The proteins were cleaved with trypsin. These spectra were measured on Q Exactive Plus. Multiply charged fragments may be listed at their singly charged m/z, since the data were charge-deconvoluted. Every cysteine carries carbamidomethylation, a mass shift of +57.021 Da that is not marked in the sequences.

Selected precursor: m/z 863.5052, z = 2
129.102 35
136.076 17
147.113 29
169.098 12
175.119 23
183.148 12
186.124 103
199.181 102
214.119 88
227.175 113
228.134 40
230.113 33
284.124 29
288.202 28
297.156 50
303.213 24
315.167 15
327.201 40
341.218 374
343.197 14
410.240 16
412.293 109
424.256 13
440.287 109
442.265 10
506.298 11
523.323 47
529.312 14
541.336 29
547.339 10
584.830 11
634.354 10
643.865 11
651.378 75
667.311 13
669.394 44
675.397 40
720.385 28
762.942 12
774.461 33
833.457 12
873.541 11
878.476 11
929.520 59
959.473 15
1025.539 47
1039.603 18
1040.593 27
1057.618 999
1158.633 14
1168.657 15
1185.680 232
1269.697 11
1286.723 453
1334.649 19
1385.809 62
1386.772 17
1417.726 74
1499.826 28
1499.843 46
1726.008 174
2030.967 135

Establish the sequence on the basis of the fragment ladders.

For precursor m/z 863.5052 and charge 2+: neutral mass 1724.996 Da.

In the y series, reading runs from the C-terminus and begins at water plus a proton (19.018):
y1 147.113: +128.095 = K
y2 303.213: +156.100 = R
y4 547.339: +244.126 = a gap that could be F + P, or L/I + M
y5 675.397: +128.058 = Q
y6 774.461: +99.064 = V
y7 873.541: +99.080 = V
y9 1057.618: +184.077 = a gap that could be P + S
y10 1185.680: +128.062 = Q
y11 1286.723: +101.043 = T
y12 1385.809: +99.086 = V
y13 1499.843: +114.034 = N
Remainder from the last y ion to MH+: 226.16 = perhaps L/I + L/I

Stepping through the b ions from the N-terminus, beginning from a proton (1.007):
b2 227.175: +226.168 = perhaps L/I + L/I
b3 341.218: +114.043 = N
b4 440.287: +99.069 = V
b5 541.336: +101.049 = T
b6 669.394: +128.058 = Q

The steps fix [gap 226.168]NVTQ[gap 184.077]VVQ[gap 244.126]RK, where a mass stands for residues that they leave open.

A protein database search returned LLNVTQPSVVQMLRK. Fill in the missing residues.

The gap of 226.168 is LL, calculated 226.168.
The gap of 184.077 is PS, calculated 184.085.
The gap of 244.126 is ML, calculated 244.125.
The peptide's calculated mass is 1724.997 Da.

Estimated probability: 99%
Peak annotations: 129.102 is y1-H2O; 147.113 is y1; 186.124 is int(NV-CO); 199.181 is a2; 214.119 is int(NV); 227.175 is b2; 228.134 is int(LN); 230.113 is int(TQ); 297.156 is int(NVT-H2O); 303.213 is y2; 315.167 is int(NVT); 327.201 is int(LNV); 341.218 is b3; 412.293 is a4; 440.287 is b4; 523.323 is b5-H2O; 529.312 is y9 2+; 541.336 is b5; 547.339 is y4; 584.830 is y10-NH3 2+; 643.865 is y11 2+; 651.378 is b6-H2O; 669.394 is b6; 675.397 is y5; 774.461 is y6; 873.541 is y7; 1039.603 is y9-H2O; 1040.593 is y9-NH3; 1057.618 is y9; 1168.657 is y10-NH3; 1185.680 is y10; 1269.697 is y11-NH3; 1286.723 is y11; 1385.809 is y12; 1499.843 is y13; 1726.008 is precursor